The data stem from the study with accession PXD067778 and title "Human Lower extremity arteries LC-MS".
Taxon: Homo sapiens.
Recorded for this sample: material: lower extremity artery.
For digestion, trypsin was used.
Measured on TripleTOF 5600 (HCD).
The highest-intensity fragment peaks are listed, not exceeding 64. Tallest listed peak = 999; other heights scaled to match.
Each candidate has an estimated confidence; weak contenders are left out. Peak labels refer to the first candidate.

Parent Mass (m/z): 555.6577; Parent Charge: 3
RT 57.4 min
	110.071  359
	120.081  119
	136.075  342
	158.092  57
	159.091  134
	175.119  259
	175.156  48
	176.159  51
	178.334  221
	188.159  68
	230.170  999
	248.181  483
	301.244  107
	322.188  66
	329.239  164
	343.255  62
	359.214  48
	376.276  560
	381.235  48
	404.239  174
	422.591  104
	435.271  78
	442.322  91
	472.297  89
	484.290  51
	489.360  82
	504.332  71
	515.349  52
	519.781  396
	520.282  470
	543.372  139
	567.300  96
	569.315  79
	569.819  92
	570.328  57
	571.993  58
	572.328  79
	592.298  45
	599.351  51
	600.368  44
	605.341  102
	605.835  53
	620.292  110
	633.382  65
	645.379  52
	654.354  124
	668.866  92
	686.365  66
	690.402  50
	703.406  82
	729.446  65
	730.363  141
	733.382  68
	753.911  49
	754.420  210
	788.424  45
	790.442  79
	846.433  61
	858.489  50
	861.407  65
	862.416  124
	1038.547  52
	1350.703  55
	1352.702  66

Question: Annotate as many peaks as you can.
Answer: 159.091: imm(W); 230.170: tag ion; 301.244: a1; 329.239: b1; 376.276: y1; 404.239: y5 2+; 442.322: b2; 515.349: y2-NH3; 543.372: b3; 668.866: y9 2+; 703.406: y4-NH3; 729.446: b4; 790.442: y5-NH3; 858.489: b5

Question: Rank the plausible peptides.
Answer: [TMT6plex]-VLTWESGMRK[TMT6plex] - confident

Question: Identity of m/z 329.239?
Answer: The signal at m/z 329.239 is annotated b1: the first residue (V), charge 1+.